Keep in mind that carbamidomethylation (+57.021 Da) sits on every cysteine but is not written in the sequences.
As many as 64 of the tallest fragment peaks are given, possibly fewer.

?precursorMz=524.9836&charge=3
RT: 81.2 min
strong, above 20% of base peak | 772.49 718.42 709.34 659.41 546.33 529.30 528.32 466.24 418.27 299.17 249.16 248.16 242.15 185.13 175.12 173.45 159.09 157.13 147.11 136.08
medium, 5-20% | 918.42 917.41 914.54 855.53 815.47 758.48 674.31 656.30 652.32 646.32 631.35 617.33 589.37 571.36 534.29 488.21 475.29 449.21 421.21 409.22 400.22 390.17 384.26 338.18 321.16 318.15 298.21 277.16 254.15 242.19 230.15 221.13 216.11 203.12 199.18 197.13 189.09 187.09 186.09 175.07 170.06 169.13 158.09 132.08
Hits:
1) ALIKYEPVIQGITK - 99%
Modified residues: none
Formula: C74H125N17O20
Calculated monoisotopic mass: 1571.9287 Da
Precursor mass error: +0.2 ppm
Intensity explained: 56%
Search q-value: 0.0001
Taxon: Fusobacterium nucleatum
Peak identities:
m/z 659.41: y6
m/z 718.42: b6
m/z 546.33: y5
m/z 136.08: immonium Y
m/z 157.13: a2
m/z 418.27: y4
m/z 248.16: y2
m/z 299.17: internal IQG
m/z 529.30: y5-NH3
m/z 185.13: b2
m/z 147.11: y1
m/z 242.15: internal IQ
m/z 528.32: y5-H2O
m/z 914.54: b8
m/z 589.37: b5
m/z 169.13: internal PV-CO
m/z 242.19: internal IK
m/z 421.21: internal KYE
m/z 855.53: y8
m/z 298.21: b3
m/z 197.13: internal PV
m/z 186.09: internal QG
m/z 230.15: y2-H2O
m/z 390.17: internal YEP
m/z 758.48: y7
m/z 571.36: b5-H2O
m/z 815.47: b7
m/z 534.29: internal IKYE
m/z 158.09: internal QG-CO
m/z 400.22: internal QGIT
Apparently also in the isolation window: DTDRVSWGWGAYR, charge 3, m/z 523.58; its peaks: y1 175.12, y2 338.18, y3 409.22, y4 466.24, b4 488.21, y5 652.32, b6 674.31, y6 709.34, b8 917.41

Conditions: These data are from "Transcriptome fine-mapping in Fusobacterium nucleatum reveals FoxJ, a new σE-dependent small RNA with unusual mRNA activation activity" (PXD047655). Sampled organism(s): Fusobacterium nucleatum subsp. nucleatum ATCC 23726. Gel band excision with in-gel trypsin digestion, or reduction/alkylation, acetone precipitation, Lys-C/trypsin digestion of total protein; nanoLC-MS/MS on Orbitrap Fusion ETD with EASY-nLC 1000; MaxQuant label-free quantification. Protease used: trypsin. Tandem mass spectra were obtained on Orbitrap Fusion by means of HCD fragmentation.